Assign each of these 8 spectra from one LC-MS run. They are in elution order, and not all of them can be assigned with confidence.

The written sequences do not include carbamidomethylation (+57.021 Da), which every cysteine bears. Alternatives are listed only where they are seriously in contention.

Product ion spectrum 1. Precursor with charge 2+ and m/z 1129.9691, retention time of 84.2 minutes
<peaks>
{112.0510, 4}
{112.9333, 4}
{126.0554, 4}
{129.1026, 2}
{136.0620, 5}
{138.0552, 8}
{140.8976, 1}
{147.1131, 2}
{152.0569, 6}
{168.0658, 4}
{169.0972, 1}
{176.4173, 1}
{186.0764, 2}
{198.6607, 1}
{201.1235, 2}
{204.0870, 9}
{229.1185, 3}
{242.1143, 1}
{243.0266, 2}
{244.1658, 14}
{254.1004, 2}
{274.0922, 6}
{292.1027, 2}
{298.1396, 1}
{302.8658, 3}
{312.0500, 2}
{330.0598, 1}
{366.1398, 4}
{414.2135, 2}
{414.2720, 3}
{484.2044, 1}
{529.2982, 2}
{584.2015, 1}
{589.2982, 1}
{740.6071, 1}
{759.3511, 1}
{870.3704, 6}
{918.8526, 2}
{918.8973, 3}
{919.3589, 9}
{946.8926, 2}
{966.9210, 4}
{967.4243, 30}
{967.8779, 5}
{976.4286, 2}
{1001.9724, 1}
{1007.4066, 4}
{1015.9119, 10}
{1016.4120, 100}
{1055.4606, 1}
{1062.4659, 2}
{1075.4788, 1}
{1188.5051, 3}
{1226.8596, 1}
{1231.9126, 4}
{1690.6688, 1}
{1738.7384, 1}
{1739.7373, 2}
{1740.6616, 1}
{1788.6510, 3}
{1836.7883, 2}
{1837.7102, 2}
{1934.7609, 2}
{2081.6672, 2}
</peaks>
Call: EVPPPPAEES(ph)EEEDDDGLPK
Probability correct: 0.90
Modifications: phosphorylation on S10
Calculated monoisotopic mass: 2257.9151 Da
Mass error: +3.8 ppm
Species: Homo sapiens
Peak labels: y1 at 147.1131, y2 at 244.1658, y4 at 414.2720, y5 at 529.2982, y7 at 759.3511, y16^2 at 918.8526, y18^2 at 1015.9119, b2 at 229.1185, y1-H2O at 129.1026, y16-H3PO4 at 1738.7384, y18-H3PO4^2 at 966.9210, y18-NH3^2 at 1007.4066, a2 at 201.1235, y16-H3PO4+i at 1739.7373

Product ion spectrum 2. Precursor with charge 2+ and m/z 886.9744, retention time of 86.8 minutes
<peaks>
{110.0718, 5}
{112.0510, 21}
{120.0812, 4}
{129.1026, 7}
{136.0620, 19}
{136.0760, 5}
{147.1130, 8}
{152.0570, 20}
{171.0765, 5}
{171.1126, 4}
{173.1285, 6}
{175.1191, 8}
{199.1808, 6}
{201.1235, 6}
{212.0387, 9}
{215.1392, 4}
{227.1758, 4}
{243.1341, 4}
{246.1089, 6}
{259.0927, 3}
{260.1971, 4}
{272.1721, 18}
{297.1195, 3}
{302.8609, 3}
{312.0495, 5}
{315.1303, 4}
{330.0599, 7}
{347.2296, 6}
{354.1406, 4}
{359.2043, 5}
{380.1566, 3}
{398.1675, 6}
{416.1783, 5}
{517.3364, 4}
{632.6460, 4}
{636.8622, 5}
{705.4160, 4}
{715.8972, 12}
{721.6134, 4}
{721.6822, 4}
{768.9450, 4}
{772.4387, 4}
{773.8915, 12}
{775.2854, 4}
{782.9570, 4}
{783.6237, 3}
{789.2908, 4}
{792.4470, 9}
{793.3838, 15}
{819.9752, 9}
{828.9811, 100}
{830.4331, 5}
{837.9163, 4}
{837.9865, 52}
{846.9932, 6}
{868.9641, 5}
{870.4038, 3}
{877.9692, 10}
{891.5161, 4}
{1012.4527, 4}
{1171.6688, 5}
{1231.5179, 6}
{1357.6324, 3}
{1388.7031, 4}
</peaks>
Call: ILSATTS(ph)KVSSTGLSLK
Probability correct: 0.50
Alternatives: ILSATT(ph)SKVSSTGLSLK, probability 0.30; ILSAT(ph)TSKVSSTGLSLK, probability 0.20
Species: Homo sapiens
Peak labels (best match): y1 at 147.1130, y2 at 260.1971, y3 at 347.2296, y5 at 517.3364, y7 at 705.4160, y8 at 792.4470, y9 at 891.5161, y13 at 1388.7031, y15^2 at 773.8915, y16^2 at 830.4331, b2 at 227.1758, y1-H2O at 129.1026, a2 at 199.1808, precursor-H3PO4^2 at 837.9865, precursor-H2O^2 at 877.9692, internal STG at 246.1089

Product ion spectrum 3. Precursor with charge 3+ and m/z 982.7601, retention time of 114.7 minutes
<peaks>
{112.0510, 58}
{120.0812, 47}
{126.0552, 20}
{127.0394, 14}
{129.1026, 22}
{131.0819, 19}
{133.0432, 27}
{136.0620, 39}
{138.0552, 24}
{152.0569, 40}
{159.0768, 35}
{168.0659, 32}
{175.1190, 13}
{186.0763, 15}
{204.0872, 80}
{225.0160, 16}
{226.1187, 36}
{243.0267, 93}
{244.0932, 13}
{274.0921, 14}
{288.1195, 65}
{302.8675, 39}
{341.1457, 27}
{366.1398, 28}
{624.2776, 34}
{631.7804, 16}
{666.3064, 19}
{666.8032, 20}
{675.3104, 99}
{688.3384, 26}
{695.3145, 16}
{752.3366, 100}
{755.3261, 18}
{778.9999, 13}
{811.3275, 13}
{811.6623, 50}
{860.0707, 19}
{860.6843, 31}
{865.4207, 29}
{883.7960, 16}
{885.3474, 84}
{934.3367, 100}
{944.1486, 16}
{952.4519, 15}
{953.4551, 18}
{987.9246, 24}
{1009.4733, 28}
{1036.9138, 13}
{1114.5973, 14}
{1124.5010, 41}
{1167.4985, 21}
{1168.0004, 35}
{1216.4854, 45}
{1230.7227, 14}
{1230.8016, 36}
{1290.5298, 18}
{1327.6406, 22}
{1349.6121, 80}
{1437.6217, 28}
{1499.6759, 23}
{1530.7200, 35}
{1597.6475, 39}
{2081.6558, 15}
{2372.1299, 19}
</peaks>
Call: DSS(ph)PPGPRPTAFFCPQDGSLGAGSSAM(ox)R
Probability correct: 0.55
Alternatives: DS(ph)SPPGPRPTAFFCPQDGSLGAGSSAM(ox)R, probability 0.25; DSSPPGPRPT(ph)AFFCPQDGSLGAGSSAM(ox)R, probability 0.05
Species: Homo sapiens
Peak labels (best match): y1 at 175.1190, y6 at 624.2776, y7 at 695.3145, y8 at 752.3366, y9 at 865.4207, y10 at 952.4519, y11 at 1009.4733, y12 at 1124.5010, y14 at 1349.6121, y14^2 at 675.3104, y15^2 at 755.3261, b13 at 1437.6217, b14 at 1597.6475, y8-CH4SO at 688.3384, y14-H2O^2 at 666.3064, y14-NH3^2 at 666.8032, b14-H3PO4 at 1499.6759, internal PQD at 341.1457, imm F at 120.0812, imm C(cam) at 133.0432, y10+i at 953.4551

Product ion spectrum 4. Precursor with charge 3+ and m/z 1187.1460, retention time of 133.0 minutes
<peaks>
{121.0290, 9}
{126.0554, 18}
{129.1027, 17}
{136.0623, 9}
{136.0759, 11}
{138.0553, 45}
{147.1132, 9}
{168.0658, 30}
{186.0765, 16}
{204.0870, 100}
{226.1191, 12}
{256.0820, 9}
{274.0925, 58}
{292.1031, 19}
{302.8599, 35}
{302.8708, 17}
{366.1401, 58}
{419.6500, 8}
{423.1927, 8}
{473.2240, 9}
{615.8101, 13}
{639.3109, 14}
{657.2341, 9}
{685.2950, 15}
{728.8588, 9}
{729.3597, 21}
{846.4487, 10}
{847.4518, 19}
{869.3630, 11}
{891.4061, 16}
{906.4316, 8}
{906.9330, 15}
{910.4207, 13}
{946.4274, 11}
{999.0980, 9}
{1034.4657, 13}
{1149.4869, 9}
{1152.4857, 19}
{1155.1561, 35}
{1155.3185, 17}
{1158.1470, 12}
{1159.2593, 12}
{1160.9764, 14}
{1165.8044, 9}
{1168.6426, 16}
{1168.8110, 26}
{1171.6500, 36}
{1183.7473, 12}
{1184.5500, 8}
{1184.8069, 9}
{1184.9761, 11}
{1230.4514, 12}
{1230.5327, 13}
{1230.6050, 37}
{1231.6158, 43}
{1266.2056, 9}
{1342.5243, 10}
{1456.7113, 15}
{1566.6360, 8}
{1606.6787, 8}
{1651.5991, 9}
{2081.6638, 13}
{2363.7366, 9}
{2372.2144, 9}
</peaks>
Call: DHGFEVASTS(ph)PEDES(ph)PGSNPEPDATPFQEGLR
Probability correct: 0.20
Alternatives: DHGFEVAS(ph)TS(ph)PEDESPGSNPEPDATPFQEGLR, probability 0.15; DHGFEVAS(ph)TSPEDES(ph)PGSNPEPDATPFQEGLR, probability 0.10; DHGFEVAST(ph)S(ph)PEDESPGSNPEPDATPFQEGLR, probability 0.05
Peak labels (best match): y7 at 846.4487, y11 at 1230.6050, y11^2 at 615.8101, y13 at 1456.7113, y13^2 at 728.8588, y17^2 at 906.4316, b6 at 685.2950, b3-H2O at 292.1031, y17^2+i at 906.9330, y11+i at 1231.6158

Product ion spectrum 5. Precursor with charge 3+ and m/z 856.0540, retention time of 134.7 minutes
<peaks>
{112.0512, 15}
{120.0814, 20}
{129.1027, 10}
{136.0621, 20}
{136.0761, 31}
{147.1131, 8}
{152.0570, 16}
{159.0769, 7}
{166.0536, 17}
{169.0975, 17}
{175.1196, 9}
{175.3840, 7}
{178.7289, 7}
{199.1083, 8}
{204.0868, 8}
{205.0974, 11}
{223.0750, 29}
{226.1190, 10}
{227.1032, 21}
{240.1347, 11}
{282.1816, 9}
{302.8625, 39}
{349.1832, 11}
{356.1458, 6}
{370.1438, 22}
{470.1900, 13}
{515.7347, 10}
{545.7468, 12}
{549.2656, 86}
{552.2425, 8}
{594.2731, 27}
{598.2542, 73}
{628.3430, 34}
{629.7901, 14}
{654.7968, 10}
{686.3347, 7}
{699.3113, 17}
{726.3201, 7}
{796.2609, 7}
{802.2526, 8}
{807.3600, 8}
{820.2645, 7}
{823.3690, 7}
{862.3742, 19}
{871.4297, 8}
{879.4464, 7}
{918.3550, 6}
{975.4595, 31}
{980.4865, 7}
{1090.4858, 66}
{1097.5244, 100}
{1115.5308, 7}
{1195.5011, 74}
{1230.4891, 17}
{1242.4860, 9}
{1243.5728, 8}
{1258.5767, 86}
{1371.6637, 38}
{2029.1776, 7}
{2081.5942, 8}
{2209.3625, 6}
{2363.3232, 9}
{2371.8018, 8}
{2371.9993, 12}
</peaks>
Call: DEGHLFYIDPAIPEENPS(ph)LSSR
Probability correct: 0.90
Modifications: phosphorylation on S18
Calculated monoisotopic mass: 2565.1425 Da
Mass error: -0.9 ppm
Species: Homo sapiens
Peak labels: y1 at 175.1196, y3 at 349.1832, y6 at 726.3201, y10 at 1195.5011, y10^2 at 598.2542, y11^2 at 654.7968, b5 at 552.2425, b6 at 699.3113, b7 at 862.3742, b8 at 975.4595, b9 at 1090.4858, b9^2 at 545.7468, b10^2 at 594.2731, b11 at 1258.5767, b11^2 at 629.7901, b12 at 1371.6637, b12^2 at 686.3347, y6-H3PO4 at 628.3430, y8-H3PO4 at 871.4297, y10-H3PO4 at 1097.5244, y10-H3PO4^2 at 549.2656, internal PA at 169.0975, internal PE-CO at 199.1083, internal PE at 227.1032, internal PAI at 282.1816, internal PEE at 356.1458, internal PEEN at 470.1900, imm F at 120.0814, imm Y at 136.0761

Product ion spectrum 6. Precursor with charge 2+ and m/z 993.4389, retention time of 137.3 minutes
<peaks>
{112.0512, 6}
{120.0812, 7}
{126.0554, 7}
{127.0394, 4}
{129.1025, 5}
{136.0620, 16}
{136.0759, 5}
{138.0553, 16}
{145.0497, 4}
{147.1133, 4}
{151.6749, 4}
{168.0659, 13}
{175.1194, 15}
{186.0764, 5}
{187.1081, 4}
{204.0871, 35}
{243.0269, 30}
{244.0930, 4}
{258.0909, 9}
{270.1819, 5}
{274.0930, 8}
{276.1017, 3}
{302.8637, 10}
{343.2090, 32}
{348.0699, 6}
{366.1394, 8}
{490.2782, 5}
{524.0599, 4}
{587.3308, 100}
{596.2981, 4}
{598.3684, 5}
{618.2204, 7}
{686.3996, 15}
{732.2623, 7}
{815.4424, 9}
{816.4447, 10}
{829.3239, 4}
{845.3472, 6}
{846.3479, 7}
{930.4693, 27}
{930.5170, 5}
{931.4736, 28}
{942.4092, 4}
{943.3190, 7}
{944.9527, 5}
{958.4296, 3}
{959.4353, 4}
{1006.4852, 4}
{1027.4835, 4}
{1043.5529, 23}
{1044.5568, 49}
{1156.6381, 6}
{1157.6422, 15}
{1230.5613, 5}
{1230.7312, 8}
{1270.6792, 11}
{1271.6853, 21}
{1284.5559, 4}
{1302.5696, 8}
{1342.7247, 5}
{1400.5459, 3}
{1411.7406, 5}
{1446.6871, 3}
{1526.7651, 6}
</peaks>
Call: GSMSDS(ph)ANILDEVPFPAR
Probability correct: 0.65
Alternatives: GSMS(ph)DSANILDEVPFPAR, probability 0.30
Species: Homo sapiens
Peak labels (best match): y1 at 175.1194, y3 at 343.2090, y4 at 490.2782, y5 at 587.3308, y6 at 686.3996, y7 at 815.4424, y8 at 930.4693, y9 at 1043.5529, y10 at 1156.6381, y11 at 1270.6792, b3 at 276.1017, b9 at 943.3190, b3-H2O at 258.0909, b7-H3PO4 at 618.2204, b8-H3PO4 at 732.2623, b9-H3PO4 at 845.3472, b10-H3PO4 at 958.4296, imm F at 120.0812, y8+i at 931.4736, b10-H3PO4+i at 959.4353

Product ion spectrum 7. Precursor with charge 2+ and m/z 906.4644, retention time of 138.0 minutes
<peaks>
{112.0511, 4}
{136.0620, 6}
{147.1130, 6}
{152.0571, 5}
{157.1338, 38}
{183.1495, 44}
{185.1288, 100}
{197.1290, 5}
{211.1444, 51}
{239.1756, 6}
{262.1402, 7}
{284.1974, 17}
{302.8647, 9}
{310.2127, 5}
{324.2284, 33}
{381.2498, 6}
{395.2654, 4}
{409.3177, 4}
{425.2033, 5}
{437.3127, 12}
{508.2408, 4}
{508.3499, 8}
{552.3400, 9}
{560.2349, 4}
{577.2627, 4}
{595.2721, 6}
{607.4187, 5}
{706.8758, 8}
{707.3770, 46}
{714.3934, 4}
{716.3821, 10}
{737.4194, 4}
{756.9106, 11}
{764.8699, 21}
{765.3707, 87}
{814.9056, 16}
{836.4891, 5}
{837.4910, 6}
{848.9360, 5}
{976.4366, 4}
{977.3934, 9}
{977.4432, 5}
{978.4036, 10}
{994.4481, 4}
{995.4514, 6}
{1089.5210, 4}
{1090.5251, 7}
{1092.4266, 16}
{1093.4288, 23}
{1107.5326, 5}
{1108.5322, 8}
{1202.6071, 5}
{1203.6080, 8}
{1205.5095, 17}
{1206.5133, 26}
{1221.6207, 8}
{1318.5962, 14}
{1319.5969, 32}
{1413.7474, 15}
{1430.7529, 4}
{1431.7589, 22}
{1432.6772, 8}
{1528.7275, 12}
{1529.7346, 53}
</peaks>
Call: AIVPILLDANVS(ph)TYDK
Probability correct: 0.55
Alternatives: AIVPILLDANVST(ph)YDK, probability 0.45
Species: Homo sapiens
Peak labels (best match): y1 at 147.1130, y2 at 262.1402, y3 at 425.2033, y8 at 977.3934, y9 at 1092.4266, y10 at 1205.5095, y11 at 1318.5962, y13 at 1528.7275, y13^2 at 764.8699, b2 at 185.1288, b3 at 284.1974, b4 at 381.2498, b6 at 607.4187, y4-H2O at 508.2408, y5-H3PO4 at 595.2721, y9-H3PO4 at 994.4481, y10-H3PO4 at 1107.5326, y13-H3PO4 at 1430.7529, a2 at 157.1338, internal IVP at 310.2127, internal PIL at 324.2284, internal PILL at 437.3127, internal PILLD at 552.3400, y8+i at 978.4036

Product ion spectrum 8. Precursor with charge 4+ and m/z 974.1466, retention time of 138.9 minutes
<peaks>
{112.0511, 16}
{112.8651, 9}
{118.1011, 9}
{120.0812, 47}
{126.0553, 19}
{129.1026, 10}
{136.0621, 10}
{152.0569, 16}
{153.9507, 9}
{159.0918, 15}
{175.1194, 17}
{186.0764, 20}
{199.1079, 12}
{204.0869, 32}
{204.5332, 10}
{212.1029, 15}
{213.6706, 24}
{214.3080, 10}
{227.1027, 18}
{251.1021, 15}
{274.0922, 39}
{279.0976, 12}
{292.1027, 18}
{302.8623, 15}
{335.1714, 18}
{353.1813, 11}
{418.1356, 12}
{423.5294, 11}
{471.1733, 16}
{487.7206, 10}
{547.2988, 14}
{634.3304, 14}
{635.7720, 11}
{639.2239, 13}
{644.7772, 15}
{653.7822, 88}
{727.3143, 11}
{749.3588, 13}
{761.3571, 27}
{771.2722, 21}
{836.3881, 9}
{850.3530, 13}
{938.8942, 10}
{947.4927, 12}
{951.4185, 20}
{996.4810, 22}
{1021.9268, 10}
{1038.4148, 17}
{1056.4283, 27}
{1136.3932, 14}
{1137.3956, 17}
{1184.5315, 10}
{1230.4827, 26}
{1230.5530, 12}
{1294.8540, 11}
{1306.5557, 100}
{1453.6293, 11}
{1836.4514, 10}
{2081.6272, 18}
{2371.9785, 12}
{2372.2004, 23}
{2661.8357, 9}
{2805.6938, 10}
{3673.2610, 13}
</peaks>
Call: DYSPGDS(ph)PPGTPPAS(ph)PPSSAWQTFPEEDSDSPQFR
Probability correct: 0.35
Alternatives: DYS(ph)PGDSPPGTPPAS(ph)PPSSAWQTFPEEDSDSPQFR, probability 0.25; DYSPGDS(ph)PPGTPPASPPSS(ph)AWQTFPEEDSDSPQFR, probability 0.05; DYSPGDS(ph)PPGTPPASPPS(ph)SAWQTFPEEDSDSPQFR, probability 0.05
Peak labels (best match): y1 at 175.1194, y4 at 547.2988, y5 at 634.3304, y6 at 749.3588, y7 at 836.3881, y8 at 951.4185, y11 at 1306.5557, y11^2 at 653.7822, y12 at 1453.6293, y12^2 at 727.3143, b2 at 279.0976, y11-H2O^2 at 644.7772, b11-H3PO4 at 1056.4283, b11-H2O at 1136.3932, a2 at 251.1021, internal PPGT at 353.1813, internal PEED at 471.1733, imm F at 120.0812, imm W at 159.0918, b11-H2O+i at 1137.3956

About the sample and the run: This sample is of Homo sapiens origin. Postmortem brain regions affected in the limbic stage of Alzheimer's disease (Braak III-IV) were compared with control brains by global proteomics, acetylation stoichiometry and phosphoproteomics. The regions are total hippocampus, CA1, entorhinal cortex and perirhinal cortex. Only 7 runs are deposited here, all from Alzheimer's disease tissue, mostly phosphoproteome runs. Conditions of this sample: material: brain tissue, entorhinal cortex; clinical group: Alzheimer's disease (Braak stage III-IV); extract: Fe(III)-IMAC phosphopeptide enrichment. The enzyme used for digestion was trypsin. How were the spectra acquired? On Q Exactive HF, using HCD.